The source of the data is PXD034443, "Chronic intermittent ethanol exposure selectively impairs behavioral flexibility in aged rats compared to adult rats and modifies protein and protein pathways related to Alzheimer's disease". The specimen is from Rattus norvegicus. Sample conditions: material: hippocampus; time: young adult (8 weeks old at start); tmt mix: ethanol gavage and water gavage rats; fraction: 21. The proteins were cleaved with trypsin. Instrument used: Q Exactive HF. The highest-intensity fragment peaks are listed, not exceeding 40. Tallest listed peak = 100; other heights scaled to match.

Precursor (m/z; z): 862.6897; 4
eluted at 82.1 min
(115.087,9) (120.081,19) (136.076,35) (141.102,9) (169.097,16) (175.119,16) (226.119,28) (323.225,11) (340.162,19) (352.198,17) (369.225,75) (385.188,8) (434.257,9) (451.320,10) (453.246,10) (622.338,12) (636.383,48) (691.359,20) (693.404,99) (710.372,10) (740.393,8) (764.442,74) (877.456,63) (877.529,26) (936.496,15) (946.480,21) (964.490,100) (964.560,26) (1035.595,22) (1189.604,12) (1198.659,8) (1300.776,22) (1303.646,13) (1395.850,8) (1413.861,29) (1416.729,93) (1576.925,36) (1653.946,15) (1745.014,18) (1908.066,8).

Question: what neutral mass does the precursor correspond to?
Multiplying (m/z − 1.00728) by 4 gives a neutral mass of 3446.730 Da.

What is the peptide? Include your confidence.
(tmtpro)-ETSSPASPQNLQSDTPAFSYASLAGPAVPPR (prob. 99%)

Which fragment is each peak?
b7 = 964.49 | y7 = 693.40 | b11 = 1416.73 | y3 = 369.23 | y8 = 764.44 | b6 = 877.46 | y6 = 636.38 | Imm-Y = 136.08 | internal-PQ = 226.12 | y10 = 964.56 | y9 = 877.53 | y11 = 1035.60 | b7-H2O = 946.48 | b4-H2O = 691.36 | internal-PQN = 340.16 | Imm-F = 120.08 | y3-NH3 = 352.20 | internal-PA = 169.10 | y1 = 175.12 | a7 = 936.50 | b10 = 1303.65 | b3 = 622.34 | b9 = 1189.60 | internal-PQNL = 453.25 | b1 = 434.26 | internal-PA-CO = 141.10 | y12 = 1198.66

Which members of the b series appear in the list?
b1, b3, b6, b7, b9, b10 and b11.